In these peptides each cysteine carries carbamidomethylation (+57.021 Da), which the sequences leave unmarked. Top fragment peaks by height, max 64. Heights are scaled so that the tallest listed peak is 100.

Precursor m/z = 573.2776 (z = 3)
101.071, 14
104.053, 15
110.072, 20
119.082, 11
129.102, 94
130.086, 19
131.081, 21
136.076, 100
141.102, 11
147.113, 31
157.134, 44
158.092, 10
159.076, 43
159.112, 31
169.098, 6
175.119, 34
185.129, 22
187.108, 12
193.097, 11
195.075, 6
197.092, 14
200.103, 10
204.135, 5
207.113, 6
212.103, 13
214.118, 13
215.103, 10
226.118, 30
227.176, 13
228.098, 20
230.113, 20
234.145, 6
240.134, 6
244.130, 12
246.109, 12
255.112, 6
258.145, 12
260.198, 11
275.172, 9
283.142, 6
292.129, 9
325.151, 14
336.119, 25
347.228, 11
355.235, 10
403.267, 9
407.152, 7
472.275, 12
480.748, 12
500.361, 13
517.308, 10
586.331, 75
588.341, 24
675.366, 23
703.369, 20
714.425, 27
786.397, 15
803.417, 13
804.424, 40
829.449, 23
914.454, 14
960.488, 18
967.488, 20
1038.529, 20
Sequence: TGSVDGYAYTDANKQK
ID confidence: 90%
Lower-ranked matches: nothing close
Monoisotopic mass: 1716.7955 Da; Mass error: +9.0 ppm; Explained intensity: 48%; Bond coverage: 11 of 15; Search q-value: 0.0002; Species: Neurospora crassa; Observed mass: 1716.811 Da; Stretches of unproven order: T1-G2, V4-Y7
Fragment ions: 147.113 is y1, 275.172 is y2, 403.267 is y3, 517.308 is y4, 588.341 is y5, 703.369 is y6, 804.424 is y7, 967.488 is y8, 1038.529 is y9, 159.076 is b2, 246.109 is b3, 129.102 is y1-H2O, 130.086 is y1-NH3, 258.145 is y2-NH3, 228.098 is b3-H2O, 131.081 is a2, 226.118 is int. GSV-H2O, 244.130 is int. GSV, 292.129 is int. GYA, 336.119 is int. DGY, 101.071 is Q immonium, 136.076 is Y immonium

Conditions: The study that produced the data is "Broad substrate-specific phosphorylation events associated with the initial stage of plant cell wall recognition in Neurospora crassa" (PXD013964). The sample derives from Neurospora crassa. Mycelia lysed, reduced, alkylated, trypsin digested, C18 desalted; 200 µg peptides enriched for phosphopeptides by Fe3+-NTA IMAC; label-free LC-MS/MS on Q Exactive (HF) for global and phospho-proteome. For digestion, trypsin was used.